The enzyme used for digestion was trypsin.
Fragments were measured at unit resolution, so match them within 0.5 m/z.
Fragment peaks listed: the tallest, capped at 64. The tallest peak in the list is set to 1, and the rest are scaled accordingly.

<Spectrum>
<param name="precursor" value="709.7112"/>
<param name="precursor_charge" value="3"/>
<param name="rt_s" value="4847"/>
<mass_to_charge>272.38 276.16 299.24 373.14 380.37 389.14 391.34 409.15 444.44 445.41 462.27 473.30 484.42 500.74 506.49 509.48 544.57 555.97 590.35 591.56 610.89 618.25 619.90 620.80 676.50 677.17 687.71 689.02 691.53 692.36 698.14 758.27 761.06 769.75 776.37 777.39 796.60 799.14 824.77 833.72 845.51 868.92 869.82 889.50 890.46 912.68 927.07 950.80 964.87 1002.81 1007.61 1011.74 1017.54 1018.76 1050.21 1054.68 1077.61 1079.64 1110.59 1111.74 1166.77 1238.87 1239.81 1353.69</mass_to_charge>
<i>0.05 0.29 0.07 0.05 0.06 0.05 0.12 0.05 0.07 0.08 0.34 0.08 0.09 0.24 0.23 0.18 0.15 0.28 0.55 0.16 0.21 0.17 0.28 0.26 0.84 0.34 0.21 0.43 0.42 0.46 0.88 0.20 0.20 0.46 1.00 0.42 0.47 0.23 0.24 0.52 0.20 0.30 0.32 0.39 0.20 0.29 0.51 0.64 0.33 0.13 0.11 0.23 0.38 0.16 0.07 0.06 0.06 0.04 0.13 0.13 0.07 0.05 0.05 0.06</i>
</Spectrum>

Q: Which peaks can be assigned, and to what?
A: {"y2": 276.16, "y3": 391.34, "y4": 462.27, "y5": 590.35, "y6": 776.37, "y7": 889.50, "y7²⁺": 445.41, "y8": 1017.54, "y8²⁺": 509.48, "y17²⁺": 950.80, "b3": 299.24, "b5": 484.42, "b10²⁺": 506.49, "b11": 1110.59, "b11²⁺": 555.97, "b12": 1238.87, "b12²⁺": 619.90, "b13²⁺": 676.50, "b14²⁺": 769.75, "b15²⁺": 833.72, "b16²⁺": 868.92, "y3-H2O": 373.14, "b12-H2O²⁺": 610.89, "y6 iso1": 777.39, "y7 iso1": 890.46}

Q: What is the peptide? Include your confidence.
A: NLAGKTPTDLVQLWQADTR
Est. probability: 99%
Could also be: nothing close

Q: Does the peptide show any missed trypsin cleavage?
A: 1, C-terminal to K5.